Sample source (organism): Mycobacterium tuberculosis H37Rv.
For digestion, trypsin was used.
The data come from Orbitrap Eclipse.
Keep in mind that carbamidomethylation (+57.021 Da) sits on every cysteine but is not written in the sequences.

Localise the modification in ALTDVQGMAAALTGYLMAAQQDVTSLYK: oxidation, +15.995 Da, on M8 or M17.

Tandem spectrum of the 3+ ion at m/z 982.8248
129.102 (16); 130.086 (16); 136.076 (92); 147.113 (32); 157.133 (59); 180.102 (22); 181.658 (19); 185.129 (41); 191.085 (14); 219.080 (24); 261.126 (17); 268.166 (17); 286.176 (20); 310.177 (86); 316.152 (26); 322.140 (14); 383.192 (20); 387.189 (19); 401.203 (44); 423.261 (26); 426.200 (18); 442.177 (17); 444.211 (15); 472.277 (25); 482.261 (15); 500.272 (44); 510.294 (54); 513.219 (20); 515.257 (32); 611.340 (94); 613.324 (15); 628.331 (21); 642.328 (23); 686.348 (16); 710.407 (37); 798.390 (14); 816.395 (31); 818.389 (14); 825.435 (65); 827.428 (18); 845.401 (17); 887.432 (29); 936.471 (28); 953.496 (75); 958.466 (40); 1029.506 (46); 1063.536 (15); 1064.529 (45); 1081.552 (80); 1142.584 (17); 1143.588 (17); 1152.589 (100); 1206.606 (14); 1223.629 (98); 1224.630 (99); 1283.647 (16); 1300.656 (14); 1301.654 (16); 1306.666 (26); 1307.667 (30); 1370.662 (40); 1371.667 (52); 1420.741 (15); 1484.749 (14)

M17 bears the modification, and the peptide is ALTDVQGMAAALTGYLM[Oxidation]AAQQDVTSLYK. With the modification on M17 there is a fit to b10 at 958.466, b11 at 1029.506 and y12 at 1370.662; with it on M8 there is not.

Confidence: 99%
Assignments:
147.113: y1
310.177: y2
423.261: y3
510.294: y4
611.340: y5
710.407: y6
825.435: y7
953.496: y8
1081.552: y9
1152.589: y10
1223.629: y11
1370.662: y12
185.129: b2
286.176: b3
401.203: b4
500.272: b5
628.331: b6
816.395: b8
887.432: b9
958.466: b10
1029.506: b11
1142.584: b12
1300.656: b14
129.102: y1-H2O
130.086: y1-NH3
936.471: y8-NH3
1063.536: y9-H2O
1064.529: y9-NH3
1206.606: y11-NH3
1306.666: y12-CH4SO
268.166: b3-H2O
383.192: b4-H2O
482.261: b5-H2O
798.390: b8-H2O
157.133: a2
472.277: a5
191.085: int M[Oxidation]A-CO
219.080: int M[Oxidation]A
261.126: int LM[Oxidation]
316.152: int TDV
322.140: int TGY
444.211: int TDVQ
136.076: immonium Y
1143.588: b12 isotope
1224.630: y11 isotope
1301.654: b14 isotope
1307.667: y12-CH4SO isotope
1371.667: y12 isotope